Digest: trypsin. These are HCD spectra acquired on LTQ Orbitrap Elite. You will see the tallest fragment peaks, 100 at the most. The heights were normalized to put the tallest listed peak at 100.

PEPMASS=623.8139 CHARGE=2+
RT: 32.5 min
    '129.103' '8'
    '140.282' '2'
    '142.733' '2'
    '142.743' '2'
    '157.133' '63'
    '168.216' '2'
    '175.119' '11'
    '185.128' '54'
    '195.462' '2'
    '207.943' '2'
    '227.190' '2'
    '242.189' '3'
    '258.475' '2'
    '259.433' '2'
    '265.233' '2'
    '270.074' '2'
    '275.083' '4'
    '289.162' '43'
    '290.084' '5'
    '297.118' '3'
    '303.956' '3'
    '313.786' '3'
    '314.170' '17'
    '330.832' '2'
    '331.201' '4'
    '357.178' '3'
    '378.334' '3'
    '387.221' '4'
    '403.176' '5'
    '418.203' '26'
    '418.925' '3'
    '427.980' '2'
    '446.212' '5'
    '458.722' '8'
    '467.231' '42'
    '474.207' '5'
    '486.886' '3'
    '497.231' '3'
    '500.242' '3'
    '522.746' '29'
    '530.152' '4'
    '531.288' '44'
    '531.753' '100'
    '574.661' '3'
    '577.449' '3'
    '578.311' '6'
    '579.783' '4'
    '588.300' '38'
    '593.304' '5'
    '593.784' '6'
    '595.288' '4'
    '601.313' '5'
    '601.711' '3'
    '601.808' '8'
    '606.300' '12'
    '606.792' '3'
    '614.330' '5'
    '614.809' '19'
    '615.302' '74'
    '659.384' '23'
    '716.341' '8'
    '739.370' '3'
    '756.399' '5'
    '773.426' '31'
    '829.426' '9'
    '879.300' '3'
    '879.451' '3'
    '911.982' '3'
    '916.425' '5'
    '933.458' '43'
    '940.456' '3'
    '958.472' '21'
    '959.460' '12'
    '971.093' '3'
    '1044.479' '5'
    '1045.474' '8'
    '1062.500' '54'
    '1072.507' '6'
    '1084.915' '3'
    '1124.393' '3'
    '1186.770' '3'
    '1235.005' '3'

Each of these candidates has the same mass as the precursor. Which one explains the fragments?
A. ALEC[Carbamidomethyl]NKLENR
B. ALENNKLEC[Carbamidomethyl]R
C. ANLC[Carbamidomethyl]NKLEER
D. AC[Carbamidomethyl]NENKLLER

A, which is ALEC[Carbamidomethyl]NKLENR. Count of matched b and y ions: 19 for A, 9 for B, 3 for C and 3 for D.

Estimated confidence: very strong, 99%
Labelled peaks: 531.753 (y8++); 615.302 (prec-NH3++); 157.133 (a2); 1062.500 (y8); 185.128 (b2); 531.288 (y4); 933.458 (y7); 289.162 (y2); 467.231 (y7++); 588.300 (y9++); 773.426 (y6); 522.746 (y8-H2O++); 418.203 (y3); 659.384 (y5); 958.472 (b8); 614.809 (prec-H2O++); 314.170 (b3); 175.119 (y1); 829.426 (b7); 716.341 (b6); 1045.474 (y8-NH3); 458.722 (y7-NH3++); 1072.507 (b9); 1044.479 (y8-H2O); 756.399 (y6-NH3); 916.425 (y7-NH3); 474.207 (b4); 403.176 (internal-C[Carbamidomethyl]NK); 579.783 (y9-NH3++); 275.083 (internal-C[Carbamidomethyl]N); 387.221 (y6++); 357.178 (internal-LEN); 242.189 (internal-KL); 940.456 (b8-H2O)